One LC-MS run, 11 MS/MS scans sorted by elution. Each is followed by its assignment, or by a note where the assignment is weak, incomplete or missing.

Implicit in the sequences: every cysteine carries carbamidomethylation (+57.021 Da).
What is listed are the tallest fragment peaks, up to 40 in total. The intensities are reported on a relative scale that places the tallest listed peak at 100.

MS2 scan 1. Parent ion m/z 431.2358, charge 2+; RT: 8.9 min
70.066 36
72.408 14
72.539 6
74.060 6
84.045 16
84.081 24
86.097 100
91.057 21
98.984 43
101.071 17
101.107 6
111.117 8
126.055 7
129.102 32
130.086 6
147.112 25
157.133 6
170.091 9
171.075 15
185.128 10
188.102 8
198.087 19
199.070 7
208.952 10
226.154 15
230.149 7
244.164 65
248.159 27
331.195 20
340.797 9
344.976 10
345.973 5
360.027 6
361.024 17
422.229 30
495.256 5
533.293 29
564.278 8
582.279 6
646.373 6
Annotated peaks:
- Imm-P, 70.066
- Imm-T, 74.060
- Imm-Q-NH3, 84.045
- Imm-K-NH3, 84.081
- Imm-L/I, 86.097
- a1, 101.071
- Imm-K, 101.107
- y1-H2O, 129.102
- y1-NH3, 130.086
- y1, 147.112
- a2, 188.102
- b2-H2O, 198.087
- b2-NH3, 199.070
- y2-H2O, 226.154
- y2, 244.164
- y3, 331.195
- prec-H2O 2+, 422.229
- y5, 533.293
- y6, 646.373
Possible sequences: {"QSLTTSPK": "high"}

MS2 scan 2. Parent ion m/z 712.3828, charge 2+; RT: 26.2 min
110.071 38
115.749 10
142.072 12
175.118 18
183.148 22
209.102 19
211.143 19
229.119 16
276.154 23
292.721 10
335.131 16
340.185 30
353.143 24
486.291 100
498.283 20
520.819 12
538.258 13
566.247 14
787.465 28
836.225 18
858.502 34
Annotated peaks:
- Imm-H, 110.071
- y1, 175.118
- y4-NH3, 486.291
- y9 2+, 498.283
- b5, 566.247
- y7, 787.465
- y8, 858.502
Possible sequences: {"LDEAHAAVNSLKR": "fairly high"}

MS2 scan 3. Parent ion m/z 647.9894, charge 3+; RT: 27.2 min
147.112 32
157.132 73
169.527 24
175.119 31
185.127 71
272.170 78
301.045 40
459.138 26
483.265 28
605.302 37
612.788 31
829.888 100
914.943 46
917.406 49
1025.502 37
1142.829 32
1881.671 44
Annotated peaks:
- y1, 147.112
- a2, 157.132
- b2, 185.127
- y5, 605.302
- y14 2+, 829.888
- y16 2+, 914.943
Possible sequences: {"IAVSCTRPTDHVACQVK": "fairly high"}

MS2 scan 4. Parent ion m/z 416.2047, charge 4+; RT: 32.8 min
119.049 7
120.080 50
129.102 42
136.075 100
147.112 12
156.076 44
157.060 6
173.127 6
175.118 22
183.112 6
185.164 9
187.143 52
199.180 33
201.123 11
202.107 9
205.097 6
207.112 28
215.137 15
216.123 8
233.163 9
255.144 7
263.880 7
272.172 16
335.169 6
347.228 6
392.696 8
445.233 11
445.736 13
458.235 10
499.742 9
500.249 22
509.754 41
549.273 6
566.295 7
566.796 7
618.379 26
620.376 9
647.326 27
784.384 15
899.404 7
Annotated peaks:
- Imm-F, 120.080
- Imm-Y, 136.075
- y1, 175.118
- a2, 207.112
- y2-NH3, 255.144
- y2, 272.172
- y6 2+, 392.696
- y8 2+, 499.742
- y4, 500.249
- y9 2+, 549.273
- y5, 647.326
- y6, 784.384
- y7, 899.404
Possible sequences: {"AYSDKVVDHFNNPR": "high"}

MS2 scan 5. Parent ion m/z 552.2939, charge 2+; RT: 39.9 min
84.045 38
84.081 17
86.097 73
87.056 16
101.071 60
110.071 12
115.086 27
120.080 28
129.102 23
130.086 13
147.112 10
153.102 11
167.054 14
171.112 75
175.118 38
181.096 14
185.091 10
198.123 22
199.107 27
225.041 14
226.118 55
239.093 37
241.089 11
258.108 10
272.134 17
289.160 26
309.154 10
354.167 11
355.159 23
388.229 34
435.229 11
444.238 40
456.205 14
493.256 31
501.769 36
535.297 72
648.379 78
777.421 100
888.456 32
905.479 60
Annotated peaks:
- Imm-E-H2O, 84.045
- Imm-L/I, 86.097
- Imm-N, 87.056
- Imm-Q, 101.071
- Imm-F, 120.080
- a2, 171.112
- y1, 175.118
- b2-H2O, 181.096
- int(PQ-CO), 198.123
- b2, 199.107
- int(PQ), 226.118
- int(QE), 258.108
- y2-NH3, 272.134
- y2, 289.160
- b3-H2O, 309.154
- int(PQE), 355.159
- y3, 388.229
- y7-H2O 2+, 444.238
- b4, 456.205
- y8-NH3 2+, 493.256
- y8 2+, 501.769
- y4, 535.297
- y5, 648.379
- y6, 777.421
- y7-NH3, 888.456
- y7, 905.479
Possible sequences: {"TPQELFVNR": "high"}

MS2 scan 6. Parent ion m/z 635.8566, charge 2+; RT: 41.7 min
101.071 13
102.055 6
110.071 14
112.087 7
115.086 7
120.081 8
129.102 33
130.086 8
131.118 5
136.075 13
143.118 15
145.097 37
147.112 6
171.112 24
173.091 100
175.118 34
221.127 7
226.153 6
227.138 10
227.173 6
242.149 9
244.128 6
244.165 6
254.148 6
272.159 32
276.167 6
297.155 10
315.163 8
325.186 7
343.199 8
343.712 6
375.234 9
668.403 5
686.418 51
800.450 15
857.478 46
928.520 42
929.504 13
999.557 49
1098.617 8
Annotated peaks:
- Imm-R-NH3, 112.087
- int(AV-CO), 143.118
- a2, 145.097
- int(AV), 171.112
- b2, 173.091
- y1, 175.118
- int(AVA), 242.149
- a3, 244.165
- b3-H2O, 254.148
- b3, 272.159
- b4-H2O, 325.186
- b4, 343.199
- y6 2+, 343.712
- y3, 375.234
- y6-H2O, 668.403
- y6, 686.418
- y7, 800.450
- y8, 857.478
- y9, 928.520
- y10, 999.557
- y11, 1098.617
Possible sequences: {"TAVAAGNPTLSLR": "high"}

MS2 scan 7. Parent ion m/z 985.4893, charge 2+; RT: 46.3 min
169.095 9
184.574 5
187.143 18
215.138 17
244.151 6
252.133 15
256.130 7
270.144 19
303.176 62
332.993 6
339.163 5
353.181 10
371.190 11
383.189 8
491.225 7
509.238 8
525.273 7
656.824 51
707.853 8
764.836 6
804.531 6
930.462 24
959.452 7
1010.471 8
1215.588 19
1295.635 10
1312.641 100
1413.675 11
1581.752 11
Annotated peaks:
- int(PA), 169.095
- a2, 187.143
- b2, 215.138
- int(PAT-H2O), 252.133
- int(SPA), 256.130
- int(PAT), 270.144
- y2, 303.176
- b4-H2O, 371.190
- int(TPPS), 383.189
- y13 2+, 656.824
- y9, 930.462
- y12, 1215.588
- y13, 1312.641
Possible sequences: {"TISSPATPPSTPALSSGDQR": "fairly high"}

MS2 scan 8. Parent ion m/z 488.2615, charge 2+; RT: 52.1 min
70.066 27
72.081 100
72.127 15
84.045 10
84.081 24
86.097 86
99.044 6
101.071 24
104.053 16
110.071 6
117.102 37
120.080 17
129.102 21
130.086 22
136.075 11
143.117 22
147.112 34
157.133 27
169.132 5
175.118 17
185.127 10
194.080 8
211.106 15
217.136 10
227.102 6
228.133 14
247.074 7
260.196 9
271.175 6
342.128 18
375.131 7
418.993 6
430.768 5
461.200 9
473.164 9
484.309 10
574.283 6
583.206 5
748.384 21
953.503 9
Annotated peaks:
- Imm-P, 70.066
- Imm-V, 72.081
- Imm-E-H2O, 84.045
- Imm-K-NH3, 84.081
- Imm-L/I, 86.097
- Imm-Q, 101.071
- Imm-F, 120.080
- y1-H2O, 129.102
- y1-NH3, 130.086
- y1, 147.112
- b2-NH3, 211.106
- int(PE), 227.102
- b2, 228.133
- y2, 260.196
- int(PED), 342.128
- y6, 748.384
Possible sequences: {"VQPEDFLK": "fairly high"}

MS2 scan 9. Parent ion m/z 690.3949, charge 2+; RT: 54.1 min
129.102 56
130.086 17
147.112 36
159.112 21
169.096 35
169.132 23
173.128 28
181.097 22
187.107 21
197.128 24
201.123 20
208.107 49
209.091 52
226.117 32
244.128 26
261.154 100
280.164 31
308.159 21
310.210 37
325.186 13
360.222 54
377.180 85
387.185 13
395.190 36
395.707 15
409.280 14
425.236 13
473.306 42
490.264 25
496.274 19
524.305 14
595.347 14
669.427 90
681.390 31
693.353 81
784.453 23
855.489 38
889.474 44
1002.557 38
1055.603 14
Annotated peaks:
- y1-H2O, 129.102
- y1-NH3, 130.086
- y1, 147.112
- int(VS-CO), 159.112
- int(VS-H2O), 169.096
- int(PV-CO), 169.132
- int(SL-CO), 173.128
- int(VS), 187.107
- int(PV), 197.128
- int(SL), 201.123
- b2-H2O, 208.107
- b2-NH3, 209.091
- b2, 226.117
- y2-NH3, 244.128
- y2, 261.154
- b3-NH3, 308.159
- int(PVL), 310.210
- b3, 325.186
- y3, 360.222
- int(SLAD), 387.185
- b4-NH3, 395.190
- int(PVLV), 409.280
- int(DPVL), 425.236
- y4, 473.306
- y6, 669.427
- prec-H2O 2+, 681.390
- b7-H2O, 693.353
- y7, 784.453
- y8, 855.489
- b9-H2O, 889.474
- b10-H2O, 1002.557
- y10, 1055.603
Possible sequences: {"QPVSLADPVLVNK": "high"}

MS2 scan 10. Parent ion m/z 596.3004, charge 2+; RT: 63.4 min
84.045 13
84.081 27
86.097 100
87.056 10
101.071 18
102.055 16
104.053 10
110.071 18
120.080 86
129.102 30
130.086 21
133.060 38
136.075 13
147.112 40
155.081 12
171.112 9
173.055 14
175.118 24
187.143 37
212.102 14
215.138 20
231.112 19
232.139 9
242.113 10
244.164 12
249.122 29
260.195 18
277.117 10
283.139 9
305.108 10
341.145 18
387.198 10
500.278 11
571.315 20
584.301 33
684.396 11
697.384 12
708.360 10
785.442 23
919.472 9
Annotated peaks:
- Imm-E-H2O, 84.045
- Imm-K-NH3, 84.081
- Imm-L/I, 86.097
- Imm-N, 87.056
- a1, 102.055
- Imm-F, 120.080
- y1-H2O, 129.102
- y1-NH3, 130.086
- y1, 147.112
- int(PN), 212.102
- y2, 244.164
- a2, 249.122
- b2, 277.117
- int(PNE), 341.145
- y5, 584.301
- y6, 697.384
Possible sequences: {"EFAFLPNEPK": "fairly high"}

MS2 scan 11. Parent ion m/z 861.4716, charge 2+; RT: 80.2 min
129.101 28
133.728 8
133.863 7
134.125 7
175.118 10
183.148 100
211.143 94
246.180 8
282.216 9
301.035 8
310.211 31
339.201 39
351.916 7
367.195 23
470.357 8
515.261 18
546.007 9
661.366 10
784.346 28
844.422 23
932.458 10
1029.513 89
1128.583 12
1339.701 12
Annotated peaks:
- y1-H2O, 129.101
- y2, 246.180
- int(VPI), 310.211
- b4-NH3, 367.195
- y11 2+, 515.261
- y10, 932.458
- y11, 1029.513
- y12, 1128.583
Possible sequences: {"QVGVPIVPGTEGGVADVK": "low"}

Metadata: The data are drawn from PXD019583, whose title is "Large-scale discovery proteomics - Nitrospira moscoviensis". This sample is of Nitrospira moscoviensis origin. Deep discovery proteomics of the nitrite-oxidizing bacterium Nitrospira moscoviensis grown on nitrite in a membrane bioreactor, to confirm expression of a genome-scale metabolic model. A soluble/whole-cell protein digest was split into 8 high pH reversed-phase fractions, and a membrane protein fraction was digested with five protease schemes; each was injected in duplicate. Experimental condition: run type: fraction series; strain: M-1; genome: NZ_CP011801.1; material: cells; medium: NOB mineral salts medium with nitrite; setting: membrane bioreactor, steady state; extract: soluble protein fraction, high pH reversed-phase fractionated; fraction: high pH fraction 4. The peptides come from proteins digested with trypsin. Instrument: Q Exactive.